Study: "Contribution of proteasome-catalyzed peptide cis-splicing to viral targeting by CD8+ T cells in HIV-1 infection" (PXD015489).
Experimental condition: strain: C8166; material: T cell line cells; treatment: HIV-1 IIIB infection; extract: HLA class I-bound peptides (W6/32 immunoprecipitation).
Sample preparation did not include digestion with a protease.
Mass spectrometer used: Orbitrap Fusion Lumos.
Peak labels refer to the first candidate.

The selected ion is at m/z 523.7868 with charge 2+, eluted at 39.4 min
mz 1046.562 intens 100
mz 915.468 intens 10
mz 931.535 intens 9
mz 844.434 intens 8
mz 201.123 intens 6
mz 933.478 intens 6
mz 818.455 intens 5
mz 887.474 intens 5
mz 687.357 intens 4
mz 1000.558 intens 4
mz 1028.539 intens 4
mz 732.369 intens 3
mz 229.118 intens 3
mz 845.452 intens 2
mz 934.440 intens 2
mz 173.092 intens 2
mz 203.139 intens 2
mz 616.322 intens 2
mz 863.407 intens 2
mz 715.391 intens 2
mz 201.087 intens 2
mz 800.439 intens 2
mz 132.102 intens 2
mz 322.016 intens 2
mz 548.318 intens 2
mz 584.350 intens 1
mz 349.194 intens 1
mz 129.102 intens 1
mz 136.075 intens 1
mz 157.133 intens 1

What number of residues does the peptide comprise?
Peptide length = 9 residues.

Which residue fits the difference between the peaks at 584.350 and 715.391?
Gap of 131.041 observed, consistent with residue mass 131.040 for methionine (M).

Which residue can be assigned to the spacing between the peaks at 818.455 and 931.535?
The spacing of 113.080 matches leucine or isoleucine (L/I), whose residue mass is 113.084.

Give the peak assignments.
{"y1": 132.10, "y2": 203.14, "y7": 818.46, "y8": 931.54, "b2": 229.12, "b5": 584.35, "b6": 715.39, "b7": 844.43, "b8": 915.47, "y7-H2O": 800.44, "b6-H2O++": 349.19, "a2": 201.12, "a8": 887.47, "prec": 1046.56}

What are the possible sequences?
DLARKMEAL
Confidence: 99%